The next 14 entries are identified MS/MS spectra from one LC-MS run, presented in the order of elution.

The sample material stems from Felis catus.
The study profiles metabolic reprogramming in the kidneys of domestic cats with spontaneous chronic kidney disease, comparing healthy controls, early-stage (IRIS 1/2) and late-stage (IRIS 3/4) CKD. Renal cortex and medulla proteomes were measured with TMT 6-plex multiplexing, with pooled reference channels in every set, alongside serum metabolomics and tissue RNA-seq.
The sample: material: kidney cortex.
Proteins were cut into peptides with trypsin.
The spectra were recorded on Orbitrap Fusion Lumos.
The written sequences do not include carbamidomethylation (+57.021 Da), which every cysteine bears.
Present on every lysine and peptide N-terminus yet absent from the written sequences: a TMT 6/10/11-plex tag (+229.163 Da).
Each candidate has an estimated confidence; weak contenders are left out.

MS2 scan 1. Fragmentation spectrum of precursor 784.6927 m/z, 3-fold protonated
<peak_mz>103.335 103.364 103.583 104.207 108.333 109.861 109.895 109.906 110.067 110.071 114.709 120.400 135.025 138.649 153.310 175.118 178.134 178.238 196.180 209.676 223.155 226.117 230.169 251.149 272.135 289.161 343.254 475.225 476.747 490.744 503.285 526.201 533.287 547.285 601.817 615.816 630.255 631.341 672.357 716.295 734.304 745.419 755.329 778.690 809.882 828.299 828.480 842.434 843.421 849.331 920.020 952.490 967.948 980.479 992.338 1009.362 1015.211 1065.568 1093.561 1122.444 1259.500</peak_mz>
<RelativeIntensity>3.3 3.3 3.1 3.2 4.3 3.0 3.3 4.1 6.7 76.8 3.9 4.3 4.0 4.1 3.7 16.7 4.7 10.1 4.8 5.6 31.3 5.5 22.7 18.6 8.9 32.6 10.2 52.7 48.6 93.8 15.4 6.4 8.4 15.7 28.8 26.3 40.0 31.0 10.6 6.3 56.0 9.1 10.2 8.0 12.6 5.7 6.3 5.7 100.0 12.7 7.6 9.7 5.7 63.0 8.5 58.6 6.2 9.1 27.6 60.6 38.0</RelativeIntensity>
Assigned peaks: y1+ +R 175.12, y2+ +N 289.16, y4+ +GE 475.23, y7+ +GSD 734.30, y8+ +D 849.33, y9+ +C 1009.36, y10+ +I 1122.44, y11+ +H 1259.50, y11++ 630.26, y13++ +HI 755.33, b1+ +L 343.25, b2+ +C 503.29, b3+ +Q 631.34, b5+ +PD 843.42, b6+ +H 980.48, b6++ 490.74, b7+ +I 1093.56, b7++ 547.29, b8++ +H 615.82, b9++ +I 672.36, b11++ +CD 809.88, y2-NH3+ 272.14, y7-H2O+ 716.30, y9-NH3+ 992.34, a6+ 952.49, a7+ 1065.57, prec-H2O+++ 778.69, int HI-CO 223.16, int QP 226.12, int HI 251.15, imm H 110.07, cleaved tag 230.17
Suggested sequence: LCQPDHIHICDGSDGENR 0.99
Calculated mass: 2351.0586 Da
Bond coverage: 13 of 17
Protein: Phosphoenolpyruvate carboxykinase, cytosolic [GTP] (PCK1, A0ABI7WKA3)
Location: 37-54
Protein's organism: Felis catus
Measured neutral mass: 2351.056 Da

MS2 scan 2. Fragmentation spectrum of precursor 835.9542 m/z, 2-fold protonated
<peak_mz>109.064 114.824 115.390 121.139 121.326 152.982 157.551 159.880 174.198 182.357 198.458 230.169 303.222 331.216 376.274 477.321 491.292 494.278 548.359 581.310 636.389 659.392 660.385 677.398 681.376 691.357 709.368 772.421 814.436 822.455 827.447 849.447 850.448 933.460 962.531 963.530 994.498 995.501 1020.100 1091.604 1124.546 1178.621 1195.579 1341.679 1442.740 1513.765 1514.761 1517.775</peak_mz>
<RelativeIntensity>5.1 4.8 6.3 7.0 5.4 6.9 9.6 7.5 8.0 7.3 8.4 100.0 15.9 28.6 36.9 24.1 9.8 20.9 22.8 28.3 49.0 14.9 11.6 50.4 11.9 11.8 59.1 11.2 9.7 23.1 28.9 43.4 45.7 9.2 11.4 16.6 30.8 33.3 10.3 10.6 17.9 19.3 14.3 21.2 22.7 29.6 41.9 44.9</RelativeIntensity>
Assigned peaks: y1+ +K 376.27, y2+ +T 477.32, y3+ +A 548.36, y4+ +E 677.40, y6+ +GD 849.45, y7+ +I 962.53, b1+ +T 331.22, b2+ +Y 494.28, b3+ +S 581.31, b4+ +Q 709.37, b5+ +I 822.46, b7+ +GD 994.50, y4-H2O+ 659.39, b4-H2O+ 691.36, a1+ 303.22, a4+ 681.38, cleaved tag 230.17, y6+ iso1 850.45, b7+ iso1 995.50
Suggested sequence: TYSQIGDEATK 0.99
Calculated mass: 1669.8929 Da
Bond coverage: 9 of 10
Protein: BD-FAE-like domain-containing protein (AFMID, A0ABI7ZWC9)
Location: 43-53
Protein's organism: Felis catus
Measured neutral mass: 1669.894 Da

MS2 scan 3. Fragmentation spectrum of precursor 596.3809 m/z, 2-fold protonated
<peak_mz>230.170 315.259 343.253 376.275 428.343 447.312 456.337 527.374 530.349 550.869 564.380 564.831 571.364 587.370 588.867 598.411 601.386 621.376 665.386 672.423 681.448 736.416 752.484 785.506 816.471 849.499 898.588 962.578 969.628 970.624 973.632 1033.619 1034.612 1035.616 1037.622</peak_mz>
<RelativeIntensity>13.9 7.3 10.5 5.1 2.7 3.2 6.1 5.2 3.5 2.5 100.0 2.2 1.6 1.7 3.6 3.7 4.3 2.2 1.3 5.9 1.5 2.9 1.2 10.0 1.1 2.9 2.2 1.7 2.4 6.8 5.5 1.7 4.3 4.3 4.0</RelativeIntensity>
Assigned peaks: y1+ +K 376.28, y2+ +A 447.31, y4+ +AM[Oxidation] 665.39, y5+ +A 736.42, y6+ +I 849.50, b1+ +I 343.25, b2+ +I 456.34, b3+ +A 527.37, b4+ +A 598.41, y3-CH4SO+ 530.35, y4-CH4SO+ 601.39, y5-CH4SO+ 672.42, y6-CH4SO+ 785.51, b5-CH4SO+ 681.45, b6-CH4SO+ 752.48, a1+ 315.26, a2+ 428.34, prec-CH4SO++ 564.38, prec-H2O++ 587.37, cleaved tag 230.17
Suggested sequence: IIAAM[Oxidation]AK 0.99
Calculated mass: 1190.7463 Da
Bond coverage: 6 of 6
Protein: Enoyl-CoA hydratase, mitochondrial (A0ABI7X9J1)
Location: 459-465
Protein's organism: Felis catus
Measured neutral mass: 1190.747 Da

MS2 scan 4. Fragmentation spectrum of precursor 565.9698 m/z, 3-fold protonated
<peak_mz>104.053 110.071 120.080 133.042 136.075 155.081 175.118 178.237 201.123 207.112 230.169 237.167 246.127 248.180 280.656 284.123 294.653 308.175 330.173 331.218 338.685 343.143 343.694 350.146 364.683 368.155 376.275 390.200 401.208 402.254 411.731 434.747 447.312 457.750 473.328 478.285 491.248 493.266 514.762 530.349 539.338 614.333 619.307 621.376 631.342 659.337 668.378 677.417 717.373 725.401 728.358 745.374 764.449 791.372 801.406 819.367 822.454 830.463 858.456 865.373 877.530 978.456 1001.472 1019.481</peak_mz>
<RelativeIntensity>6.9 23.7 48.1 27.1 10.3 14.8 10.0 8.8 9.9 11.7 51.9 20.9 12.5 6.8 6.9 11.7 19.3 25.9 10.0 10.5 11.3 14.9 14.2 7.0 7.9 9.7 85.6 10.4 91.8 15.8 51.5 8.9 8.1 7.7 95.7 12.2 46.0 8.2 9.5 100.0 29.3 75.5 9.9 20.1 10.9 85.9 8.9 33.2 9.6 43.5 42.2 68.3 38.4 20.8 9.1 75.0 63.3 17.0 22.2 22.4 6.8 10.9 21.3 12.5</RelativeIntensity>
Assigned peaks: y1+ +K 376.28, y2+ +P 473.33, y2++ 237.17, y3+ +G 530.35, y4+ +F 677.42, y5+ +S 764.45, y6+ +I 877.53, b1+ +C 390.20, b2+ +T 491.25, b4+ +PA 659.34, b5+ +C 819.37, b7+ +IS 1019.48, b7-H2O+ 1001.47, a4+ 631.34, a5+ 791.37, imm F 120.08, imm C(cam) 133.04, cleaved tag 230.17
Suggested sequence: CTPACISFGPK 0.99
Calculated mass: 1694.8890 Da
Bond coverage: 9 of 10
Protein: Heat shock 70 kDa protein 4 (HSPA4, A0ABI7ZTF3)
Location: 34-44
Protein's organism: Felis catus
Measured neutral mass: 1694.888 Da

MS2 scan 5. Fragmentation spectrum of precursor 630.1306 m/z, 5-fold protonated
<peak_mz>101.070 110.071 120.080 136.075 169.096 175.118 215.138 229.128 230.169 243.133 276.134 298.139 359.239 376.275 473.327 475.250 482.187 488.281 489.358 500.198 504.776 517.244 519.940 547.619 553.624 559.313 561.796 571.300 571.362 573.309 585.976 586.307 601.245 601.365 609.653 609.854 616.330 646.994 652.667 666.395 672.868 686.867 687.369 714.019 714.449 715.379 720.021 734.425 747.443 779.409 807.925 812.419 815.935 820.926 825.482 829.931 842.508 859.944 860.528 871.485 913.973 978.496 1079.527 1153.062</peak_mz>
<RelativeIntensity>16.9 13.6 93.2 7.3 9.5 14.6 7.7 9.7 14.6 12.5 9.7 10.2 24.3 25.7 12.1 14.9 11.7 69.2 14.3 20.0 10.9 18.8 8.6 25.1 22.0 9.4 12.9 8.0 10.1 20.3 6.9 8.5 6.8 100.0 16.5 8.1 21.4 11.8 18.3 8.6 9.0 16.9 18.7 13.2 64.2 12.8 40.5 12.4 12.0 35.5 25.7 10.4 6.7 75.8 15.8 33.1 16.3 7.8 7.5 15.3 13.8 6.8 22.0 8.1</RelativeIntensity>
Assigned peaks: y1+ +R 175.12, y3+ +IA 359.24, y4+ +E 488.28, y5+ +L 601.37, y6+ +L 714.45, y7+ +Q 842.51, b3+ +IVE 571.36, b4+ +Y 734.43, b5+ +H 871.49, b6++ +H 504.78, b7++ +N 561.80, b9++ +HI 686.87, b10++ +G 715.38, b11++ +Q 779.41, b11+++ 519.94, b12++ +T 829.93, b12+++ 553.62, b13+++ +P 585.98, b14++ +A 913.97, b14+++ 609.65, b15++ +E 978.50, b15+++ 652.67, b17++ +SD 1079.53, b17+++ 720.02, b18++ +F 1153.06, y2-NH3+ 229.13, y7-NH3+ 825.48, b12-H2O++ 820.93, int PA 169.10, int LE-CO 215.14, int LE 243.13, int FQ 276.13, int PAE 298.14, int PAESD 500.20, imm Q 101.07, imm H 110.07, imm F 120.08, imm Y 136.08, cleaved tag 230.17, b13+++ iso1 586.31, b9++ iso1 687.37
Suggested sequence: IVEYHHNHIGQTPAESDFQLLEIAR 0.99
Calculated mass: 3145.6148 Da
Bond coverage: 19 of 24
Protein: FERM, ARHGEF and pleckstrin domain-containing protein 1 (FARP1, A0ABI7YJ78)
Location: 196-220
Protein's organism: Felis catus
Measured neutral mass: 3145.617 Da

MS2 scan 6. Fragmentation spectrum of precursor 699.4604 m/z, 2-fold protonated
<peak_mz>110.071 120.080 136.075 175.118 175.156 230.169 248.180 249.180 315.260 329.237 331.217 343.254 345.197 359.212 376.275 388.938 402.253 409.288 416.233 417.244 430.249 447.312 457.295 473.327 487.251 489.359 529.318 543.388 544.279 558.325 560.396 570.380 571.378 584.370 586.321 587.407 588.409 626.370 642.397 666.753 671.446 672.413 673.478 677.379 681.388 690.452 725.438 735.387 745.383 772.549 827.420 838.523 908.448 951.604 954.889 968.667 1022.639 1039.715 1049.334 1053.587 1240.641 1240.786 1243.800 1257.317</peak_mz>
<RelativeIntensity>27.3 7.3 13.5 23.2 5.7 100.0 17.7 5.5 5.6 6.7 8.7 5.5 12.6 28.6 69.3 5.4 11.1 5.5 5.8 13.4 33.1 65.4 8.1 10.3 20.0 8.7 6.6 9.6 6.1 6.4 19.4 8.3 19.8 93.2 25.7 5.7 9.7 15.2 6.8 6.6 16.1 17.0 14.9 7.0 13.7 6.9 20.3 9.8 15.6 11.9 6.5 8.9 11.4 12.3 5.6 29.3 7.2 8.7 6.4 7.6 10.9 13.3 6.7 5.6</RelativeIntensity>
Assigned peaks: y1+ +K 376.28, y2+ +A 447.31, y3+ +L 560.40, y4+ +I 673.48, y5+ +V 772.55, y7+ +PV 968.67, y8+ +A 1039.72, b1+ +E 359.21, b2+ +A 430.25, b4+ +PV 626.37, b5+ +V 725.44, b6+ +I 838.52, b7+ +L 951.60, b8+ +A 1022.64, a1+ 331.22, a2+ 402.25, prec-H2O++ 690.45, cleaved tag 230.17
Suggested sequence: EAPVVILAK 0.99
Calculated mass: 1396.9059 Da
Bond coverage: 7 of 8
Protein: leucine--tRNA ligase (LARS2, A0ABI8AK45)
Location: 355-363
Protein's organism: Felis catus
Measured neutral mass: 1396.906 Da

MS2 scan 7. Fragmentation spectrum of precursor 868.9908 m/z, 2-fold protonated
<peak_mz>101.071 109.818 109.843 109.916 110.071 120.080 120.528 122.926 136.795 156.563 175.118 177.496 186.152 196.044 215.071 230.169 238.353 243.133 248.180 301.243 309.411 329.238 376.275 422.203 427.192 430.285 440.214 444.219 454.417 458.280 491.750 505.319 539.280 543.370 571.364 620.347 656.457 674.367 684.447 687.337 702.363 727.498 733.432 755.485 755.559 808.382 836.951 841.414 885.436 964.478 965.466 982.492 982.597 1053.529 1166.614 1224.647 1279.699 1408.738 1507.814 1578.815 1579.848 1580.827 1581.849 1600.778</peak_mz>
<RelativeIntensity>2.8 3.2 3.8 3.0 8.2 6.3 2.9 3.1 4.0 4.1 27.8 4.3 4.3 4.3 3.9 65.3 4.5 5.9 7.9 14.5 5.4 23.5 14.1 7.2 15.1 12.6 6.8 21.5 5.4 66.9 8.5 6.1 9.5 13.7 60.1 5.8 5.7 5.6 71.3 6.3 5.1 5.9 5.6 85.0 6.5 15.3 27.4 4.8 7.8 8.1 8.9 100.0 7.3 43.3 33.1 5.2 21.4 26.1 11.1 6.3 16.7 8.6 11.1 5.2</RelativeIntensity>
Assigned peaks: y1+ +R 175.12, y4+ +PGD 444.22, y7+ +GSV 687.34, y9+ +PT 885.44, y10+ +P 982.49, y10++ 491.75, y11+ +A 1053.53, y12+ +L 1166.61, y13+ +I 1279.70, y14+ +E 1408.74, b1+ +V 329.24, b2+ +E 458.28, b3+ +I 571.36, b4+ +L 684.45, b5+ +A 755.49, y4-NH3+ 427.19, y10-H2O+ 964.48, y10-NH3+ 965.47, a1+ 301.24, a2+ 430.29, a3+ 543.37, a4+ 656.46, int EI 243.13, int PPTGS 440.21, int PPTGSV 539.28, cleaved tag 230.17
Suggested sequence: VEILAPPTGSVPGDR 0.99
Calculated mass: 1735.9671 Da
Bond coverage: 9 of 14
Protein: tRNA-binding domain-containing protein (AIMP1, A0ABI7ZJ97)
Location: 242-256
Protein's organism: Felis catus
Measured neutral mass: 1735.967 Da

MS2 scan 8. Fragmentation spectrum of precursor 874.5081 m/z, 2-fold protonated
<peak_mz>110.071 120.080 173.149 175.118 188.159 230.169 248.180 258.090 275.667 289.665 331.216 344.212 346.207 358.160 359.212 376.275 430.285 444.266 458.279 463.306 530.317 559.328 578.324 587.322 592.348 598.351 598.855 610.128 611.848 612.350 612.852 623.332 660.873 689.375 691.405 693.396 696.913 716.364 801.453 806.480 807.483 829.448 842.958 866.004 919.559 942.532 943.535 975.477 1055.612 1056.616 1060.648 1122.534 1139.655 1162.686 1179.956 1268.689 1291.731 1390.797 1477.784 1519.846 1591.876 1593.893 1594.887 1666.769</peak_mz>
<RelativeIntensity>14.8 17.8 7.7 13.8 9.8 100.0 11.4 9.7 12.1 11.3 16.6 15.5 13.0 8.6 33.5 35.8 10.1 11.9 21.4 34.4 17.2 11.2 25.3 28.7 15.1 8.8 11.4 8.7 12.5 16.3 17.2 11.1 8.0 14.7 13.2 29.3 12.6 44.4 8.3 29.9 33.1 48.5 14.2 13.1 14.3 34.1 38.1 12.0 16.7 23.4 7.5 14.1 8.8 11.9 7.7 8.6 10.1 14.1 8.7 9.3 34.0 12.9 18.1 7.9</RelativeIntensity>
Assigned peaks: y1+ +K 376.28, y2+ +S 463.31, y3+ +E 592.35, y4+ +T 693.40, y5+ +L 806.48, y6+ +I 919.56, b1+ +E 359.21, b2+ +V 458.28, b3+ +E 587.32, b4+ +E 716.36, b5+ +L 829.45, b6+ +I 942.53, b7+ +L 1055.61, a1+ 331.22, a2+ 430.29, a3+ 559.33, a5+ 801.45, int VEE 358.16, cleaved tag 230.17, b6+ iso1 943.54
Suggested sequence: EVEELILTESK 0.99
Calculated mass: 1747.0021 Da
Bond coverage: 10 of 10
Protein: Apoptosis inhibitor 5 (API5, A0ABI7ZNT8)
Location: 170-180
Protein's organism: Felis catus
Measured neutral mass: 1747.002 Da

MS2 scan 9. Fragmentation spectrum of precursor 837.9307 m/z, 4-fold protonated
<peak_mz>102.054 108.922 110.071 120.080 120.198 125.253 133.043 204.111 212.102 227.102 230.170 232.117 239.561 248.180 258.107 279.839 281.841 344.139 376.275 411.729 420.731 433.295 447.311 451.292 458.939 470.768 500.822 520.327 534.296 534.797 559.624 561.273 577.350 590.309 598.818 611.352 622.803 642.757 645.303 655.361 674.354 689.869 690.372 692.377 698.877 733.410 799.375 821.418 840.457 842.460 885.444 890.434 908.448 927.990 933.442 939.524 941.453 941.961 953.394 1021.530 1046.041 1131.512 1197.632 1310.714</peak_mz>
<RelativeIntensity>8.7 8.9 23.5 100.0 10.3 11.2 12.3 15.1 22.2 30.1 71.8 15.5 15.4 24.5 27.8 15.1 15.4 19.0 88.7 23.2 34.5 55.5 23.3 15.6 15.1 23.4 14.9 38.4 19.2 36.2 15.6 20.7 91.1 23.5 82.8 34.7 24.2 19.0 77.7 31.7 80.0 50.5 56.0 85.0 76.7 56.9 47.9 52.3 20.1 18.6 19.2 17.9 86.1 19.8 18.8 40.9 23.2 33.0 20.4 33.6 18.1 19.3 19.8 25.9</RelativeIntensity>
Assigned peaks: y1+ +K 376.28, y2+ +G 433.30, y3+ +S 520.33, y4+ +G 577.35, y5+ +D 692.38, y6+ +E 821.42, y7+ +S 908.45, y8+ +L 1021.53, b3+ +IMH 611.35, b5+ +QT 840.46, b5++ 420.73, b6+ +V 939.52, b7++ +Q 534.30, b8++ +E 598.82, b9++ +L 655.36, b10++ +S 698.88, b14++ 941.45, y7-H2O+ 890.43, b5-H2O++ 411.73, b8-NH3++ 590.31, b10-H2O++ 689.87, int PN 212.10, int QE 258.11, imm E 102.05, imm H 110.07, imm F 120.08, imm C(cam) 133.04, cleaved tag 230.17, b10-H2O++ iso1 690.37, b14++ iso1 941.96
Suggested sequence: IMHQTVQELSPNCNVSFLLSEDGSGK 0.99
Calculated mass: 3347.6896 Da
Bond coverage: 16 of 25
Protein: hexokinase (HK1, A0ABI7Y7U3)
Location: 1013-1038
Protein's organism: Felis catus
Measured neutral mass: 3347.694 Da

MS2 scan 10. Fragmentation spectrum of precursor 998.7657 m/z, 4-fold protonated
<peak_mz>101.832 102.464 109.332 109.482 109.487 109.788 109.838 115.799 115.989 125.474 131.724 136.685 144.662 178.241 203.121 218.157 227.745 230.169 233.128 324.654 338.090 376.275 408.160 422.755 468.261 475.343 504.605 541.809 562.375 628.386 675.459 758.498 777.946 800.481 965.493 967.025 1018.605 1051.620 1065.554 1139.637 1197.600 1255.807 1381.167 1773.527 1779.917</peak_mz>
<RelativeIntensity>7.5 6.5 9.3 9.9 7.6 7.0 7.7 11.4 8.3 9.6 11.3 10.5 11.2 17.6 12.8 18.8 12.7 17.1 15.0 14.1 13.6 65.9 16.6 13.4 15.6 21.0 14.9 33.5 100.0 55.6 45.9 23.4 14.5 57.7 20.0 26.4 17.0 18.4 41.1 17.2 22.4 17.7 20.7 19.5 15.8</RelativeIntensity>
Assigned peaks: y1+ +K 376.28, y2+ +V 475.34, y3+ +S 562.38, y4+ +I 675.46, y7++ +PYM[Oxidation] 541.81, y8+ +G 1139.64, b4+ 628.39, y5-CH4SO+ 758.50, y7-CH4SO+ 1018.61, b17-H2O++ 965.49, b19-H2O++ 1065.55, b21-H2O++ 1197.60, int PYM[Oxidation] 408.16, cleaved tag 230.17
Suggested sequence: GLVEPVNIVDNGDGTHTVTYTPSQEGPYM[Oxidation]ISVK 0.90
Calculated mass: 3991.0290 Da
Bond coverage: 7 of 32
Protein: Calponin-homology (CH) domain-containing protein (FLNB, A0ABI7YC43)
Location: 1495-1527
Protein's organism: Felis catus
Measured neutral mass: 3991.034 Da

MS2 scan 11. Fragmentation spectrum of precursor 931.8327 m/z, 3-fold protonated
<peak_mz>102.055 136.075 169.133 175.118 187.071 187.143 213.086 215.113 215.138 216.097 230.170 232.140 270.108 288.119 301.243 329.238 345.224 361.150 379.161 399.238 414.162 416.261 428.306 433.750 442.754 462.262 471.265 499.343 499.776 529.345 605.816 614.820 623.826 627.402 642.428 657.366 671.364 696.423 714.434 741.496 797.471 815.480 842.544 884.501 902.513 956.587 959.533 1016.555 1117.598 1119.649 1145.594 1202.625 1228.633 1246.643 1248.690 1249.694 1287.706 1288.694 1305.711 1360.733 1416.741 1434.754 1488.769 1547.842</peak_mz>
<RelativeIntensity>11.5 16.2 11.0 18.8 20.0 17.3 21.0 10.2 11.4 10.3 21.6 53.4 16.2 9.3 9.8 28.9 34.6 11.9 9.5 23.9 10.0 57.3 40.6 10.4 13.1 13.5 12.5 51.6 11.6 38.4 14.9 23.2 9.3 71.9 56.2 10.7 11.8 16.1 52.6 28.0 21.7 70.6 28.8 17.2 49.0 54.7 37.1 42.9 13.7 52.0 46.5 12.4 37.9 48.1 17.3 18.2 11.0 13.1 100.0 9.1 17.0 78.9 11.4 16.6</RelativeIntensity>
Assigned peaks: y1+ +R 175.12, y2+ +G 232.14, y3+ +I 345.22, y4+ +A 416.26, y5+ +L 529.35, y6+ +L 642.43, y7+ +V 741.50, y8+ +T 842.54, y9+ +N 956.59, y10+ +Y 1119.65, y11+ +E 1248.69, y12+ +G 1305.71, y13+ +E 1434.75, y14+ +I 1547.84, b1+ +V 329.24, b2+ +V 428.31, b3+ +A 499.34, b4+ +Q 627.40, b5+ +S 714.43, b6+ +T 815.48, b7+ +S 902.51, b8+ +G 959.53, b9+ +G 1016.56, b10+ +E 1145.59, b11+ +T 1246.64, b13+ +IE 1488.77, y2-NH3+ 215.11, y4-NH3+ 399.24, y12-H2O+ 1287.71, y12-NH3+ 1288.69, y13-H2O+ 1416.74, b5-H2O+ 696.42, b6-H2O+ 797.47, b7-H2O+ 884.50, b11-H2O+ 1228.63, a1+ 301.24, a10+ 1117.60, int GE 187.07, int TI-CO 187.14, int TI 215.14, int QS 216.10, int GET-H2O 270.11, int GET 288.12, int YNT-H2O 361.15, int YNT 379.16, imm E 102.06, imm Y 136.08, cleaved tag 230.17, y11+ iso1 1249.69
Suggested sequence: VVAQSTSGGETIEGEYNTVLLAIGR 0.99
Calculated mass: 2792.4759 Da
Bond coverage: 24 of 24
Protein: Thioredoxin reductase 1, cytoplasmic (TXNRD1, A0ABI7XWG7)
Location: 434-458
Protein's organism: Felis catus
Measured neutral mass: 2792.476 Da

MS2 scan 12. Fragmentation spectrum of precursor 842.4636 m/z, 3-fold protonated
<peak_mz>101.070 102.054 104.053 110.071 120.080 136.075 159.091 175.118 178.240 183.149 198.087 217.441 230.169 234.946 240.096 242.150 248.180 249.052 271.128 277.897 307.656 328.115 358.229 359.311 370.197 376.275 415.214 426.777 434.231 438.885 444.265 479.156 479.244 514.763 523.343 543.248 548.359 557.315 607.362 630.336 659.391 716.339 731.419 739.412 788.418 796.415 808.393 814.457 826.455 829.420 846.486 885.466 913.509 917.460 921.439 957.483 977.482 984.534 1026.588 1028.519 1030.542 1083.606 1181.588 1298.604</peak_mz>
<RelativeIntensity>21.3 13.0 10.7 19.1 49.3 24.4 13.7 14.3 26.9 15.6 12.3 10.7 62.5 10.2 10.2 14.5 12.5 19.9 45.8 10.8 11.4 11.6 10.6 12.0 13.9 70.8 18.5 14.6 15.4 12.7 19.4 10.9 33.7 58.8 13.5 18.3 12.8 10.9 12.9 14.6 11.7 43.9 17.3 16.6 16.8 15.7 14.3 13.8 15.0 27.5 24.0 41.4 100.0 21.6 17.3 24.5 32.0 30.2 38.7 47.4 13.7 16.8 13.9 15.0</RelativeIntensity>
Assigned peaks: y1+ +R 175.12, y8+ 913.51, y9+ +L 1026.59, b1+ +Q 358.23, b4+ +DQD 716.34, b5+ +I 829.42, b6+ +Q 957.48, b7+ +A 1028.52, b9-NH3+ 1181.59, int AVA 242.15, int LTEA 415.21, imm Q 101.07, imm E 102.05, cleaved tag 230.17
Suggested sequence: QDQDIQAVATSLLPLTEANLR 0.90
Calculated mass: 2524.3700 Da
Bond coverage: 8 of 20
Protein: Shiftless antiviral inhibitor of ribosomal frameshifting (SHFL, A0ABI8AS55)
Location: 73-93
Protein's organism: Felis catus
Measured neutral mass: 2524.369 Da

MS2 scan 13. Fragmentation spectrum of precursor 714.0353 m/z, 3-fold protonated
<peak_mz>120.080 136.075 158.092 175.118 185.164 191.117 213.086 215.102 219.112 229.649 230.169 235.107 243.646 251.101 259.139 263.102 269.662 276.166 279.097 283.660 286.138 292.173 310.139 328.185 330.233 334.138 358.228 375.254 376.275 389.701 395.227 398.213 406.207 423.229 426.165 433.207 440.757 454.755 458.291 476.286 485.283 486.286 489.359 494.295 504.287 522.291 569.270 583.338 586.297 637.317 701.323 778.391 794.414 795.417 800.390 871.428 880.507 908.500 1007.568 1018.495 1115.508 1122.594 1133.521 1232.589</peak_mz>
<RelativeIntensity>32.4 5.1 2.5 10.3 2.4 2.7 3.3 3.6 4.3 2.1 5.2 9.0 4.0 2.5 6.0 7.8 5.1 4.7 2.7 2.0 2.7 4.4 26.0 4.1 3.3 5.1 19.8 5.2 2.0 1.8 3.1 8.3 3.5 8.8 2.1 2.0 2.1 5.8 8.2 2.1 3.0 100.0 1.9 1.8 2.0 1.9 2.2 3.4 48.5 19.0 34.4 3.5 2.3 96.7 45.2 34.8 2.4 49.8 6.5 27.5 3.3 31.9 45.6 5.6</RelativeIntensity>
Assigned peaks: y1+ +R 175.12, y2+ +T 276.17, y3+ +F 423.23, y4+ +Y 586.30, y5+ +D 701.32, y6+ +V 800.39, y7+ +A 871.43, y8+ +F 1018.50, y9+ +D 1133.52, y10+ +V 1232.59, b1+ +Q 358.23, b2+ +Q 486.29, b3+ +P 583.34, b5+ +PD 795.42, b6+ +L 908.50, b7+ +V 1007.57, b8+ +D 1122.59, y1-NH3+ 158.09, y2-NH3+ 259.14, y3-NH3+ 406.21, y4-NH3+ 569.27, y9-H2O+ 1115.51, b5-NH3+ 778.39, a1+ 330.23, a2+ 458.29, a6+ 880.51, int FA-CO 191.12, int PD 213.09, int VD 215.10, int FA 219.11, int DF-CO 235.11, int DY-CO 251.10, int DF 263.10, int DY 279.10, int AVD 286.14, int PPD 310.14, int DLV 328.19, int DFA 334.14, int DYF 426.17, int VDFA 433.21, int PPDLV 522.29, int PPDLVD 637.32, imm F 120.08, imm Y 136.08, cleaved tag 230.17
Suggested sequence: QQPPDLVDFAVDYFTR 0.99
Calculated mass: 2139.0840 Da
Bond coverage: 14 of 15
Protein: cAMP-dependent protein kinase type II-alpha regulatory subunit (PRKAR2A, A0ABI8AAM4)
Location: 24-39
Protein's organism: Felis catus
Measured neutral mass: 2139.084 Da

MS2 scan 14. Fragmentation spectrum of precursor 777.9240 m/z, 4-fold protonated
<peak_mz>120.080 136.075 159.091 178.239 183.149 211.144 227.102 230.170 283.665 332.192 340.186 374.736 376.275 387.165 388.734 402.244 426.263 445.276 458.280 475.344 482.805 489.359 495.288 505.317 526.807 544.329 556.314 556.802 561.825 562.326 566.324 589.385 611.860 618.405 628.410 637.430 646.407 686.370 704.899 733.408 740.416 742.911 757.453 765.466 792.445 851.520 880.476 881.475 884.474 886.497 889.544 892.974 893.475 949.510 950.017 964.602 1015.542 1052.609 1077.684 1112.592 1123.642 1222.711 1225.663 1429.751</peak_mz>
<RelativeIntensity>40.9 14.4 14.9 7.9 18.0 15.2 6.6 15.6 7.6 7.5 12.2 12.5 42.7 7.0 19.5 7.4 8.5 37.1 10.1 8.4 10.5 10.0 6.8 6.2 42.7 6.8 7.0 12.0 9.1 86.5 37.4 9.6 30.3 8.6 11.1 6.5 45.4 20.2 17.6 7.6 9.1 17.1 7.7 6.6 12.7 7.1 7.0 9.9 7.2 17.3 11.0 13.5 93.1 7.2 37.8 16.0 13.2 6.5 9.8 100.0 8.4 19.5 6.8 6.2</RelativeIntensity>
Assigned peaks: y3+ +NLR 402.24, y5+ +LL 628.41, y6+ +E 757.45, y7+ +E 886.50, y8+ +E 1015.54, y9+ +P 1112.59, y9++ 556.80, b3+ +GHA 495.29, b4+ +A 566.32, b4++ 283.67, b5++ +P 332.19, b6++ +I 388.73, b7+ +L 889.54, b7++ 445.28, b8+ +Y 1052.61, b8++ 526.81, b9+ +A 1123.64, b9++ 562.33, b10+ +V 1222.71, b10++ 611.86, b11++ +W 704.90, b12++ +A 740.42, int PI-CO 183.15, int PI 211.14, int PE 227.10, int LPE 340.19, int WAE 387.17, imm F 120.08, imm Y 136.08, imm W 159.09, cleaved tag 230.17
Suggested sequence: GHAAPILYAVWAEAGFLPEEELLNLR 0.99
Calculated mass: 3107.6647 Da
Bond coverage: 16 of 25
Protein: Transketolase (TKT, A0ABI7YVR3)
Location: 76-101
Protein's organism: Felis catus
Measured neutral mass: 3107.667 Da